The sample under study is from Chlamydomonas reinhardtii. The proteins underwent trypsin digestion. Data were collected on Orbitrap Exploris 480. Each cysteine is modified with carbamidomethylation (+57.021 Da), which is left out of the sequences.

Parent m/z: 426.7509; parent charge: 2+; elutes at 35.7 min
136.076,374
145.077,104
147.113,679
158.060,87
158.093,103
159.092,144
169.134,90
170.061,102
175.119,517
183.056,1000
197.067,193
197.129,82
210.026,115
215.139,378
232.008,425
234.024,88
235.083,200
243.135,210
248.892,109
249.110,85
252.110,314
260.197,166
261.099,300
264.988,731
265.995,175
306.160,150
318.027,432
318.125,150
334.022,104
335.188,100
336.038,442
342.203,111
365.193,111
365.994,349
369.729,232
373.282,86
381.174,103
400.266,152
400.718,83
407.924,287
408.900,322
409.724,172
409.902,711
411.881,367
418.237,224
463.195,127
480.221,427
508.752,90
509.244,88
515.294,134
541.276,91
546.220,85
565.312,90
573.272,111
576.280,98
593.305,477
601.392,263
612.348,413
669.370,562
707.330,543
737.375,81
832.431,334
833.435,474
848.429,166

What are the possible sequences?
NHLDLIK, 0.99

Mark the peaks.
- y1 +K, 147.113
- y2 +I, 260.197
- y3 +L, 373.282
- y5 +LD, 601.392
- y6++ +H, 369.729
- b2 +NH, 252.110
- b3 +L, 365.193
- b4 +D, 480.221
- b5 +L, 593.305
- b2-NH3, 235.083
- b4-NH3, 463.195
- b5-NH3, 576.280
- a5, 565.312
- precursor-NH3++, 418.237
- int LDL, 342.203

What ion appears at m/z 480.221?
The ion at m/z 480.221 is b4, corresponding to the first 4 residues (NHLD), charge 1+.

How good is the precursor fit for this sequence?
Taking 426.7505 as the calculated m/z, the error equals +0.9 ppm.